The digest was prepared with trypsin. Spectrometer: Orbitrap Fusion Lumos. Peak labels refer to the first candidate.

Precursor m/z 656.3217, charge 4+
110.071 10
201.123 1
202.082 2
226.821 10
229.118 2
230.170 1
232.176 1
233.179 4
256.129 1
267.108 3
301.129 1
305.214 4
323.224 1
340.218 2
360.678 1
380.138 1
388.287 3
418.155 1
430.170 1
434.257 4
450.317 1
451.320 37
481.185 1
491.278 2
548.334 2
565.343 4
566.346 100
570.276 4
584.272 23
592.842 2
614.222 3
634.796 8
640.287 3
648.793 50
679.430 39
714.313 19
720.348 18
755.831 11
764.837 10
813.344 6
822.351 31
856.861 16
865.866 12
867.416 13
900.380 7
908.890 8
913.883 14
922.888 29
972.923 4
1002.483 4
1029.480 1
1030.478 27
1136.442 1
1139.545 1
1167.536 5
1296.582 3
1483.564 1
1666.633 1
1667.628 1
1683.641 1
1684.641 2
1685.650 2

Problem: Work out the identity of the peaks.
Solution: y1 at 451.32 | y2 at 566.35 | y3 at 679.43 | y3 2+ at 340.22 | b1 at 434.26 | b2 at 491.28 | b4 at 720.35 | b5 at 867.42 | b6 at 1030.48 | b7 at 1167.54 | b7 2+ at 584.27 | b8 at 1296.58 | b8 2+ at 648.79 | b9 2+ at 714.31 | b10 2+ at 764.84 | b11 2+ at 822.35 | b12 2+ at 865.87 | b13 2+ at 922.89 | y2-H2O at 548.33 | b8-NH3 2+ at 640.29 | b10-H2O 2+ at 755.83 | b11-H2O 2+ at 813.34 | b12-H2O 2+ at 856.86 | b13-H2O 2+ at 913.88 | a6 at 1002.48 | a7 at 1139.55 | internal-ID-CO at 201.12 | internal-SN at 202.08 | internal-ID at 229.12 | internal-HE at 267.11 | internal-YH at 301.13 | internal-TDSN at 418.16 | internal-YHE at 430.17 | imm(H) at 110.07 | cleaved tag at 305.21

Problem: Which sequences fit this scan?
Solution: [+304.2071]-EGNDFYHEMTDSNVIDK[+304.2071] [99%]

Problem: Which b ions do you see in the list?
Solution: b1, b2, b4, b5, b6, b7, b8, b9, b10, b11, b12 and b13.